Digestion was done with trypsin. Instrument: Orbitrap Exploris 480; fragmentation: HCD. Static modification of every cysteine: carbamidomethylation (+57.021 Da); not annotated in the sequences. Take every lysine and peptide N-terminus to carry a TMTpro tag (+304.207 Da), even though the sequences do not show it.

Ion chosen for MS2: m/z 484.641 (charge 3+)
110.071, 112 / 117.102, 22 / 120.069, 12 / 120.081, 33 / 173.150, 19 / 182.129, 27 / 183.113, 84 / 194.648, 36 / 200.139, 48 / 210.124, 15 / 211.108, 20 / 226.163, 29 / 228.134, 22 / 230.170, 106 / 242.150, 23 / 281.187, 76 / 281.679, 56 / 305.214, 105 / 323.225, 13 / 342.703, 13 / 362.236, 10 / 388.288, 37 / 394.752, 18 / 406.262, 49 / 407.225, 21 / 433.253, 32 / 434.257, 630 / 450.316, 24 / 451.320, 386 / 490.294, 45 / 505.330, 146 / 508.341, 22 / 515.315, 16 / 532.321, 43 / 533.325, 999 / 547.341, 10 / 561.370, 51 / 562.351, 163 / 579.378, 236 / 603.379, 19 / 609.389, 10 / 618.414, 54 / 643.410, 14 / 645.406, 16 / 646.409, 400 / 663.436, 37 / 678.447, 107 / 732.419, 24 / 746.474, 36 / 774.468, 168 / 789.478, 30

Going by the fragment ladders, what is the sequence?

Precursor (3+) at m/z 484.641: neutral mass 1450.901 Da.

y series from the C-terminal end, starting value H2O + H+ (19.018):
y1 451.320: +432.302 = K(+304.21)
y2 579.378: +128.058 = Q
y3 678.447: +99.069 = V
MH+ minus the last y ion: 773.46 = a gap (residues unknown)

b series, read from the N-terminus, beginning at a proton (1.007):
b1 434.257: +433.250 = E with the terminal +304.21
b2 533.325: +99.068 = V
b3 646.409: +113.084 = L/I
b4 774.468: +128.059 = Q
MH+ minus water minus the last b ion: 659.43 = a gap (residues unknown)

With a calculated mass of 1450.900 Da, EVIQVQK is the matched peptide. The ladders do not distinguish L from I.

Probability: 99%
Peak identities: 200.139 is internal QV-CO, 226.163 is y1 2+, 228.134 is internal QV, 242.150 is internal IQ, 281.679 is y2-NH3 2+, 305.214 is cleaved tag, 406.262 is a1, 434.257 is b1, 451.320 is y1, 505.330 is a2, 515.315 is b2-H2O, 533.325 is b2, 561.370 is y2-H2O, 562.351 is y2-NH3, 579.378 is y2, 618.414 is a3, 646.409 is b3, 678.447 is y3, 746.474 is a4, 774.468 is b4, 789.478 is y4-NH3